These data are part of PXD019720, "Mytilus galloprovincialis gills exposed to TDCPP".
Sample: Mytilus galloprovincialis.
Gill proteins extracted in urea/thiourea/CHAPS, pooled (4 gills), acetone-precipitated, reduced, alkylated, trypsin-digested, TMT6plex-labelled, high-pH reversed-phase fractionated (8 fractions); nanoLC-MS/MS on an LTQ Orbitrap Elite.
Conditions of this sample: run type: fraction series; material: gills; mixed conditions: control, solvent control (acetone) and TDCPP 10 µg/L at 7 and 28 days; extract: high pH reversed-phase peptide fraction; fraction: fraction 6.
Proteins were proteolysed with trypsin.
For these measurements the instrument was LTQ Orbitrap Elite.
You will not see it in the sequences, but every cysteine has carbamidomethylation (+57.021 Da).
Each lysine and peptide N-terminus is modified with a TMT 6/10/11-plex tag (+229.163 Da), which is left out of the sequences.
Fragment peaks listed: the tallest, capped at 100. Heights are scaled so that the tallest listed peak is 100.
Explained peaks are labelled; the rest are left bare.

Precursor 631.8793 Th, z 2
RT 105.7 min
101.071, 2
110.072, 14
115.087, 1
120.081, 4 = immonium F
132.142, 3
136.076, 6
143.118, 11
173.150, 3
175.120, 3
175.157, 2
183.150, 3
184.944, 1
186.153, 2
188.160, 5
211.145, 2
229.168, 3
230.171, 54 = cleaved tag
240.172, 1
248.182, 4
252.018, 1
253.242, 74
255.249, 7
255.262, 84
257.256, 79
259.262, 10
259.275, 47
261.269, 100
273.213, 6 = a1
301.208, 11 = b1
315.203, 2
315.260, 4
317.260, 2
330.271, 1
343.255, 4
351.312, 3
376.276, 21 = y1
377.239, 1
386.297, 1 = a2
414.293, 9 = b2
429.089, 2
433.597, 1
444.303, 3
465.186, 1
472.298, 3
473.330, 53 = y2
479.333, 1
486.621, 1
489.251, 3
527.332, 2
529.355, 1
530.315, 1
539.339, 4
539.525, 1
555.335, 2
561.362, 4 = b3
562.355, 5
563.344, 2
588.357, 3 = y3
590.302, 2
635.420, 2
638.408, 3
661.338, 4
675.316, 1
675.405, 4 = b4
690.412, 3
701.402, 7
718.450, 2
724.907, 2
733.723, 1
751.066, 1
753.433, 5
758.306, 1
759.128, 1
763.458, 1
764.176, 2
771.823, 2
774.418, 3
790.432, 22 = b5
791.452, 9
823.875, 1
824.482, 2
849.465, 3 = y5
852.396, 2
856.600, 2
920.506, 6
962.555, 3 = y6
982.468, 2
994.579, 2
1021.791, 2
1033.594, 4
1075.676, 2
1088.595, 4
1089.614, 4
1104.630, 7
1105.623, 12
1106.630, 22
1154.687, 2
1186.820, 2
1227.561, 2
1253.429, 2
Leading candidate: ALFNDPK
P(correct): 98%
Other contenders: none in contention
Mods: only the fixed ones
Chemical formula: C53[13C]8H97N11[15N]2O15
Mass error: +0.3 ppm
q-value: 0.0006
Organism: Mytilus galloprovincialis
Neutral mass: 1261.744 Da